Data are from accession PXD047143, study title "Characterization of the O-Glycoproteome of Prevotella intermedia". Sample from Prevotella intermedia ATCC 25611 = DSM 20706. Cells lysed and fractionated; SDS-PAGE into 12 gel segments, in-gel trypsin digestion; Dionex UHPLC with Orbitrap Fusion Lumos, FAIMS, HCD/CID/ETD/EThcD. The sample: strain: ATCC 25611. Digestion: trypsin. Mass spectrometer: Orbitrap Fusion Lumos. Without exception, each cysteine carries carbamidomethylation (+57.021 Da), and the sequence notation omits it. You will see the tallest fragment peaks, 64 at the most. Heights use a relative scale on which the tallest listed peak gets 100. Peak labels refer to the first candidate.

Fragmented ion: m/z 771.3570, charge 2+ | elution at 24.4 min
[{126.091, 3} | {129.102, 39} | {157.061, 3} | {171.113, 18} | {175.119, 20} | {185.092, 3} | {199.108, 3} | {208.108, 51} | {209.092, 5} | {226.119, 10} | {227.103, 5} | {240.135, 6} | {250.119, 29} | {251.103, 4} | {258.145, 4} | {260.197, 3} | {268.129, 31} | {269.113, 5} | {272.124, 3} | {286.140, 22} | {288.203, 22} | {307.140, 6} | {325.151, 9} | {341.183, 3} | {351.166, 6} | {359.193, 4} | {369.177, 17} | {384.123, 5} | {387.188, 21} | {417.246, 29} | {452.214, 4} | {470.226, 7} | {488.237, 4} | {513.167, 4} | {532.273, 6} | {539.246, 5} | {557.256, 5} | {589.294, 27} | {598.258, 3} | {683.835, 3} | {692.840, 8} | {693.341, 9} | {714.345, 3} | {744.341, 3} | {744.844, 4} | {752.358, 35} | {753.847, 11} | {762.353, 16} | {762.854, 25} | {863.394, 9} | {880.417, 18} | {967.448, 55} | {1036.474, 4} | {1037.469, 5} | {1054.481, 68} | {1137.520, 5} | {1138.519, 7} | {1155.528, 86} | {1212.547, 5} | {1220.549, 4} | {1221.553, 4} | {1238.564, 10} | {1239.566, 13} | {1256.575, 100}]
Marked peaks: 1256.58 y11; 1155.53 y10; 1054.48 y9; 967.45 y8; 752.36 y6; 268.13 b2-18; 417.25 y3; 589.29 y5; 762.85 p-18^2+ isotope; 286.14 b2; 288.20 y2; 387.19 b3; 175.12 y1; 880.42 y7; 369.18 b3-18; 762.35 p-18^2+; 1239.57 y11-18 isotope; 1238.56 y11-18; 693.34 y12^2+ isotope; 863.39 y7-17; 692.84 y12^2+; 470.23 b4-18; 532.27 y4; 269.11 b2-17; 557.26 b5-18; 1037.47 y9-18 isotope; 1137.52 y10-18; 359.19 a3; 488.24 b4; 258.15 a2; 1036.47 y9-18; 683.84 y12-18^2+
Sequences that fit:
1. (+42.01)-DKTTSSQYGDELR 0.85
Formula: C63H100N18O27 | Precursor mass error: -0.7 ppm | Share of listed intensity explained: 72% | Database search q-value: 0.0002 | Order taken from the database: none